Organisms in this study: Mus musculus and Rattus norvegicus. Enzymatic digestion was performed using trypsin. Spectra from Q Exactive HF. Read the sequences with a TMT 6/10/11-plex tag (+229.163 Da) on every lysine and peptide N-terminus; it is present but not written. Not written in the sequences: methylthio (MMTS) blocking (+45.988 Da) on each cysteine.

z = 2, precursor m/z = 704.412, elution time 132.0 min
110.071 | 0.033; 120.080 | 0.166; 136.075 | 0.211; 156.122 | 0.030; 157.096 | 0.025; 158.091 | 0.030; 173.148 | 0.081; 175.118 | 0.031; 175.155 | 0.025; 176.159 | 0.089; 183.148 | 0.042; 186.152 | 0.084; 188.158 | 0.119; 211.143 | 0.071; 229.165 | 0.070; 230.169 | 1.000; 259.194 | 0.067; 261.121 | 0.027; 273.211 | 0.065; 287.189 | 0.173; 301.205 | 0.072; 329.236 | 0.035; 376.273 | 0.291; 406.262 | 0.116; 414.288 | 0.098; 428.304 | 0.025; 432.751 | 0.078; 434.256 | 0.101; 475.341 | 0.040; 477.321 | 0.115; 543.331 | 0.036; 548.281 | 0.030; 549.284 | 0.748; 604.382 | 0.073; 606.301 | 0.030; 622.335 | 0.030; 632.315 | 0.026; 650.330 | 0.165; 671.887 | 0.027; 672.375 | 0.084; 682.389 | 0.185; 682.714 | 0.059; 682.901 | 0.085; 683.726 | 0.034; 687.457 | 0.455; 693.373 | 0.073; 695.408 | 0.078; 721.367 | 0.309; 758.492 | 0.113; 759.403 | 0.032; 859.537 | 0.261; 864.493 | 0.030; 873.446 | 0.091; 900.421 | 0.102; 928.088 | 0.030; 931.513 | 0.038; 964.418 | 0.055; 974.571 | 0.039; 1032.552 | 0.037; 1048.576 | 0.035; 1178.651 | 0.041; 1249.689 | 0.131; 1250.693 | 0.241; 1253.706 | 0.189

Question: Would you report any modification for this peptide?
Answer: No, none to report.

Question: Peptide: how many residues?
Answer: 9 residues long.

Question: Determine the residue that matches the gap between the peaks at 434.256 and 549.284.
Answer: The observed gap, 115.028, agrees with the residue mass of aspartate (D), 115.027.

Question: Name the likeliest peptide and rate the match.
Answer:
1. GFDTAPLTK | almost certain

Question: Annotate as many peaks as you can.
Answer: 120.080: F immonium; 183.148: internal-PL-CO; 211.143: internal-PL; 230.169: whole tag; 259.194: a1+; 287.189: b1+; 376.273: y1+; 406.262: a2+; 434.256: b2+; 477.321: y2+; 549.284: b3+; 622.335: a4+; 632.315: b4-H2O+; 650.330: b4+; 687.457: y4+; 693.373: a5+; 695.408: precursor-H2O++; 721.367: b5+; 758.492: y5+; 859.537: y6+; 974.571: y7+; 1032.552: b8+

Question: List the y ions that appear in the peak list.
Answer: y1, y2, y4, y5, y6 and y7.

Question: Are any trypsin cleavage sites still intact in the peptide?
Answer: None.

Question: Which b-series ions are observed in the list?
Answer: b1, b2, b3, b4, b5 and b8.

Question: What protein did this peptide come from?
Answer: Rho guanine nucleotide exchange factor 6 (Arhgef6, Q8K4I3, Mus musculus), residues 230 to 238; the same sequence is also encoded elsewhere (other genes: 2).